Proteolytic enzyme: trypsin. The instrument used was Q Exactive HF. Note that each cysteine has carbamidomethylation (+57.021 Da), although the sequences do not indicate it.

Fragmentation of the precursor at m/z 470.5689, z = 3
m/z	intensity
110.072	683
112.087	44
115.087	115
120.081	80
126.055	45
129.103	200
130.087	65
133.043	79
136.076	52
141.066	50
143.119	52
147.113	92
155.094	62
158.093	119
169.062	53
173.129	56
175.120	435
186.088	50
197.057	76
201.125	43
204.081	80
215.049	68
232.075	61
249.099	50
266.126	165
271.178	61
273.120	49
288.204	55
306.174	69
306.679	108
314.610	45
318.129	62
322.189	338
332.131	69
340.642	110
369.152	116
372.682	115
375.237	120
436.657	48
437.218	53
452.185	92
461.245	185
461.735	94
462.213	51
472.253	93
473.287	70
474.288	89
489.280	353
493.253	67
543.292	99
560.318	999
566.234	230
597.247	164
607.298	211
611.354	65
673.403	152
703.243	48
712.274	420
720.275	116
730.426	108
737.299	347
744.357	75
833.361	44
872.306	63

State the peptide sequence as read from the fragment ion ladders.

At charge 3+, a precursor m/z of 470.5689 gives a neutral mass of 1408.685 Da.

y ladder, starting at 19.018 for water plus a proton, read from the C-terminus:
y1 175.120: +156.102 = R
y2 288.204: +113.084 = L/I
y3 375.237: +87.033 = S
y4 489.280: +114.043 = N
y5 560.318: +71.038 = A
y6 673.403: +113.085 = L/I
y7 730.426: +57.023 = G
The gap from the last y ion to the whole peptide (MH+) is 679.27, which corresponds to an open gap

b-ion ladder, read starting at the N-terminus, from a single proton (1.007):
b2 266.126: +265.119 = perhaps H + Q (order unknown)
b? 566.234: +300.108 = perhaps H + Y, or N + W (order unknown)
b? 737.299: +171.065 = perhaps G + N (order unknown)

Between the cleavages of b 566.234 and y 730.426, by the precursor mass: 114.04 = N

These steps get as far as {265.119}{300.108}NGLANSLR, leaving the gaps open. Mass does not tell L from I, so L stands for either.

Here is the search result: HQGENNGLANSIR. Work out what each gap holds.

The gap of 265.119 is HQ, calculated 265.117.
The gap of 300.108 is GEN, calculated 300.107.
Whole peptide: calculated 1408.681 Da, measured 1408.685.

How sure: near certain, 99%
Assigned peaks:
175.120 y1
288.204 y2
375.237 y3
489.280 y4
560.318 y5
673.403 y6
730.426 y7
266.126 b2
566.234 b5
340.642 b6^2
737.299 b7
369.152 b7^2
158.093 y1-NH3
271.178 y2-NH3
472.253 y4-NH3
543.292 y5-NH3
249.099 b2-NH3
332.131 b6-NH3^2
720.275 b7-NH3
833.361 b8-NH3
173.129 internal SI-CO
186.088 internal QG
201.125 internal SI
273.120 internal ANS
110.072 imm H
112.087 imm R-NH3